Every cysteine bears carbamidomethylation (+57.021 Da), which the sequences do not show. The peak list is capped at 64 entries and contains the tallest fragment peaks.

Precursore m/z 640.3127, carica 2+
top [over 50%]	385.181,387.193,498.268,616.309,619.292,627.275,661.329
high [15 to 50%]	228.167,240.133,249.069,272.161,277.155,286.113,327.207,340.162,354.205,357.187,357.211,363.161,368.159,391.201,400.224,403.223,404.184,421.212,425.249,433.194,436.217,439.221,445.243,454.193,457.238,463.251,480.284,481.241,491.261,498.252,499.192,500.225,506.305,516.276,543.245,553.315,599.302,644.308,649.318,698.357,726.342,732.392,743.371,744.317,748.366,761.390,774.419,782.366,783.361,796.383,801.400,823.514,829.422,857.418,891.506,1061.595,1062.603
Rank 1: GNNVLYVSALDD [confident]
Molecular formula: C55H86N14O21
Theoretical neutral mass: 1278.6092 Da
Share of listed intensity explained: 35%
Bond coverage: 6 of 11
From protein: LSM complex subunit lsm6 (lsm6, Q9UUI1)
Residues: 64-75
Taxon: Schizosaccharomyces pombe
Neutral mass: 1278.611 Da
Assigned peaks: 249.07 is y(2)+; 433.19 is y(4)+; 619.29 is y(6)+; 782.37 is y(7)+; 286.11 is b(3)+; 385.18 is b(4)+; 498.27 is b(5)+; 661.33 is b(6)+; 368.16 is b(4)-NH3+; 481.24 is b(5)-NH3+; 644.31 is b(6)-NH3+; 743.37 is b(7)-NH3+; 829.42 is b(8)-H2O+; 357.19 is a(4)+; 272.16 is internal SAL; 463.25 is internal LYVS

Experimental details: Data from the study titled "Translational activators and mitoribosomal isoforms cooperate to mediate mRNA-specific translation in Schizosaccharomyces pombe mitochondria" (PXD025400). The sample was taken from Schizosaccharomyces pombe 927. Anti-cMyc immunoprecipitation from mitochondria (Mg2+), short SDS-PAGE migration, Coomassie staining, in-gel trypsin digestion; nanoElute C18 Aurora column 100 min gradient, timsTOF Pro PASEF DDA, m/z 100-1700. Digestion enzyme: trypsin. Which instrument? timsTOF Pro.